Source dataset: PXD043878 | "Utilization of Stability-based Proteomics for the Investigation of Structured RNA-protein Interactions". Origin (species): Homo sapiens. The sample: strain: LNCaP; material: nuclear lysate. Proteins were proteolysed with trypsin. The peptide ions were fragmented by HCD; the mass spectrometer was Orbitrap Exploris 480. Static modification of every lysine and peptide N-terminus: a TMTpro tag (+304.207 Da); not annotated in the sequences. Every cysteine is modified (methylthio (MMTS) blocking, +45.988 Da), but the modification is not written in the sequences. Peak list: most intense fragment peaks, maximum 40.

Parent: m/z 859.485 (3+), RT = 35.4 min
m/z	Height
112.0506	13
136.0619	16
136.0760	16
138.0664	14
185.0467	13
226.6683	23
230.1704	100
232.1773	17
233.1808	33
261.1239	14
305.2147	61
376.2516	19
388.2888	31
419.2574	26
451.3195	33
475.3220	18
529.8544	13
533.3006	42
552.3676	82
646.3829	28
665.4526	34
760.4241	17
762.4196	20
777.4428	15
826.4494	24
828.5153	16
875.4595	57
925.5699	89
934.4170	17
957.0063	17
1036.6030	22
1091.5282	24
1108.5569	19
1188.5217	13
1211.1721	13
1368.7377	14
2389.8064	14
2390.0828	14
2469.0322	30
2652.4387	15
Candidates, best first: {"NNLNDSEKQPYITK": "99%"}
Modifications: only the fixed ones | Calculated monoisotopic mass: 2575.4428 Da | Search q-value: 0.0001 | Organism: Homo sapiens | Precursor neutral mass: 2575.433 Da | Residues whose order the peaks leave open: S6-E7
Peak annotations: y(1) (451.3195) | y(2) (552.3676) | y(3) (665.4526) | y(4) (828.5153) | y(5) (925.5699) | b(1) (419.2574) | b(2) (533.3006) | b(3) (646.3829) | b(4) (760.4241) | b(5) (875.4595) | b(7) (1091.5282) | b(8)^2 (762.4196) | b(9)^2 (826.4494) | y(6)-NH3 (1036.6030) | PY internal (261.1239) | SEKQ internal (777.4428) | Imm-Y (136.0760) | tag ion (305.2147)